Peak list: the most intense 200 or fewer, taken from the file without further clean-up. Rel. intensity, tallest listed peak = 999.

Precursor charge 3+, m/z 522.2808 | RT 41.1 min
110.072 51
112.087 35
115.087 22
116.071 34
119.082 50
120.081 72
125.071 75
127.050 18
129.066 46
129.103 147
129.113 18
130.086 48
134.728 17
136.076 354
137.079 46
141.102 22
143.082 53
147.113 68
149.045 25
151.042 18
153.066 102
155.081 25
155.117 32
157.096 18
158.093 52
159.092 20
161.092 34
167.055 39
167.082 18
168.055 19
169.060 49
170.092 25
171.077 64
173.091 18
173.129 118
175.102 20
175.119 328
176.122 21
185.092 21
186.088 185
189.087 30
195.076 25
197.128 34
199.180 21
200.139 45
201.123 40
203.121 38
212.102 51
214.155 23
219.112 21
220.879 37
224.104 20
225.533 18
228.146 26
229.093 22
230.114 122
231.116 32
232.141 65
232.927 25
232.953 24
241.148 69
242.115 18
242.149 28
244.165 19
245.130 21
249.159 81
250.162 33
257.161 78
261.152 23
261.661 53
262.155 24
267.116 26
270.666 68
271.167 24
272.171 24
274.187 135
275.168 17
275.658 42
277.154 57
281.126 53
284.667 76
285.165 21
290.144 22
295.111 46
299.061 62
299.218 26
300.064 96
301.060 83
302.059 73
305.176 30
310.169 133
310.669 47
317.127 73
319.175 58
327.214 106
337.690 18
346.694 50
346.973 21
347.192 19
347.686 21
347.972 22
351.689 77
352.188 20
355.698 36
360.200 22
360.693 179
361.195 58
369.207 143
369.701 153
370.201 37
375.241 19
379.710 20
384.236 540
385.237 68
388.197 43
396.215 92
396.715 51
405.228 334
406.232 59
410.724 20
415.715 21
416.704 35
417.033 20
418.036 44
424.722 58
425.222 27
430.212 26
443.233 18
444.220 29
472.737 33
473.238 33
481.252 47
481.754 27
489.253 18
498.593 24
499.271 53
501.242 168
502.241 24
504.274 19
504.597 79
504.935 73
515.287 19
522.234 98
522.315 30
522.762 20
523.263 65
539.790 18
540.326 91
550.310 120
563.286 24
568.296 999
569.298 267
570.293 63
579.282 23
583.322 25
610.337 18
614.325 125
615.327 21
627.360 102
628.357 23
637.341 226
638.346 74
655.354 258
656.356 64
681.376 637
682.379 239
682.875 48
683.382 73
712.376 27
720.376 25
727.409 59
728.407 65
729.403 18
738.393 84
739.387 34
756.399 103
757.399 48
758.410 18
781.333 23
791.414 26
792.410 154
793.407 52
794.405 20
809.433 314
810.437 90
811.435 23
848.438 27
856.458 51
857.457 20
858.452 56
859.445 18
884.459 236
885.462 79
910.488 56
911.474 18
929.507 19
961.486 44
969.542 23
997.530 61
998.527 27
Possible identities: {"RAVGPSSTQLYMVR": "99%"}
Molecular formula: C67H113N21O20S
Theoretical neutral mass: 1563.8191 Da
Explained intensity: 60%
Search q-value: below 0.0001
Organism: Homo sapiens
Peak annotations: 568.296 [y4]; 681.376 [y5]; 384.236 [b4]; 136.076 [imm Y]; 405.228 [y3]; 175.119 [y1]; 809.433 [y6]; 569.298 [y4 isotope]; 655.354 [b7]; 682.379 [y5 isotope]; 884.459 [b9]; 637.341 [b7-H2O]; 792.410 [y6-NH3]; 369.701 [b8-H2O 2+]; 129.103 [int(VG-CO)]; 274.187 [y2]; 230.114 [int(TQ)]; 550.310 [b6-H2O]; 327.214 [b3]; 756.399 [b8]; 627.360 [a7]; 810.437 [y6 isotope]; 738.393 [b8-H2O]; 249.159 [int(LY-CO)]; 885.462 [b9 isotope]; 257.161 [y2-NH3]; 284.667 [b6 2+]; 638.346 [b7-H2O isotope]; 683.382 [y5 2nd isotope]; 241.148 [b5 2+]; 385.237 [b4 isotope]; 728.407 [a8]; 232.141 [b5-H2O 2+]; 171.077 [int(ST-H2O)]; 656.356 [b7 isotope]; 406.232 [y3 isotope]; 319.175 [b7-H2O 2+]; 277.154 [int(LY)]; 910.488 [y7]; 499.271 [b10 2+]; 793.407 [y6-NH3 isotope]; 158.093 [y1-NH3]; 212.102 [int(TQ-H2O)]; 757.399 [b8 isotope]; 137.079 [imm Y isotope]; 295.111 [int(YM)]; 388.197 [y3-NH3]; 275.658 [b6-H2O 2+]; 203.121 [y3 2+]; 370.201 [b8-H2O 2+ isotope]; 112.087 [imm R-NH3]; 161.092 [int(ST-CO)]; 250.162 [int(LY-CO) isotope]; 231.116 [int(MV)]; 189.087 [int(ST)]; 242.149 [int(QL)]; 299.218 [a3]; 228.146 [b2]; 267.116 [int(YM-CO)]; 155.081 [int(GP)]; 811.435 [y6 2nd isotope]; 214.155 [int(QL-CO)]; 628.357 [a7 isotope]; 185.092 [int(PS)]; 176.122 [y1 isotope]; 224.104 [int(GPS-H2O)]; 794.405 [y6-NH3 2nd isotope]; 242.115 [int(GPS)]; 129.113 [a1]; 157.096 [int(VG)]; 167.082 [int(PS-H2O)]

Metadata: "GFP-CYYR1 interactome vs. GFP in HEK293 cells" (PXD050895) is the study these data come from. The sample analysed here came from Homo sapiens. Experimental condition: strain: HEK293; material: cell lysate; extract: GFP-Trap affinity pull-down. Protease: trypsin. The fragmentation method was HCD, and the measurements were made on Q Exactive HF-X.